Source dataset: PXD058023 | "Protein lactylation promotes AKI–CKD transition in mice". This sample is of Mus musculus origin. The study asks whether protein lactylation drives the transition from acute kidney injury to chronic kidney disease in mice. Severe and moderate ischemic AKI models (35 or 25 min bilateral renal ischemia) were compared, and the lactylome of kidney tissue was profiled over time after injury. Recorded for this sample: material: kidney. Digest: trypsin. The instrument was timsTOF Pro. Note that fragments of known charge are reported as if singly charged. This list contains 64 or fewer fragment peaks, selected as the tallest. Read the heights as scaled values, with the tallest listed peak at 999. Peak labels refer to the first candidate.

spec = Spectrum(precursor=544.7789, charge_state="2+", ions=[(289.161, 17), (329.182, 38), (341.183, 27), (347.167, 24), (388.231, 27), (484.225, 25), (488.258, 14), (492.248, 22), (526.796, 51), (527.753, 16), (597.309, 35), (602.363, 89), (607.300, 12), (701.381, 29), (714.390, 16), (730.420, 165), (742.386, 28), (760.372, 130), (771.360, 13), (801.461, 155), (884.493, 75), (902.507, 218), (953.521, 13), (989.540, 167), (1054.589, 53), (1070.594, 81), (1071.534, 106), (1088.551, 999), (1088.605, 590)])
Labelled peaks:
347.167	y3 +GDR
484.225	y4 +H
597.309	y5 +L
760.372	y6 +Y
329.182	b2 +NK[hydroxyisobutyryl]
492.248	b3 +Y
742.386	b5 +LH
714.390	a5
1088.551	p
Likeliest peptide: NK[hydroxyisobutyryl]YLHGDR
Probability correct: 0.35
Measured neutral mass: 1087.543 Da